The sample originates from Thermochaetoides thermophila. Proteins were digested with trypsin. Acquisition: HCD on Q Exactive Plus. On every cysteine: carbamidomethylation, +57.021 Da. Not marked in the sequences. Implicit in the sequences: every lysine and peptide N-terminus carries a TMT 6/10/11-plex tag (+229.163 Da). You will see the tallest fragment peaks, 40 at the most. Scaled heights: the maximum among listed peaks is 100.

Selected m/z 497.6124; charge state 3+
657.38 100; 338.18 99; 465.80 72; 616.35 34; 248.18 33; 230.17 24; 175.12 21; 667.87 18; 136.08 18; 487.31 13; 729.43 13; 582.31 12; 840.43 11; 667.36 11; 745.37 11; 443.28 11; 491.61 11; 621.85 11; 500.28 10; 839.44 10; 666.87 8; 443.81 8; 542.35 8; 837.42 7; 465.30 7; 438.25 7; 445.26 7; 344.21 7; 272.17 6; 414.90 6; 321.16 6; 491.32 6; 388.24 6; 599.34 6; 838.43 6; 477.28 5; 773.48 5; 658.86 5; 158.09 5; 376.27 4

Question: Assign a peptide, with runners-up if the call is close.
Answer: TGVELYNGRPR
P(correct): 0.99
Runners-up: -

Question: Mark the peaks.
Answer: y1 +R at 175.12, y2 +P at 272.17, y5 +NGR at 599.34, y7^2 +LY at 438.25, b2 +TG at 388.24, b3 +V at 487.31, b4 +E at 616.35, b5 +L at 729.43, b10^2 at 658.86, y1-17 at 158.09, y5-17 at 582.31, y6-17 at 745.37, prec-18^3 at 491.61, imm Y at 136.08, cleaved tag at 230.17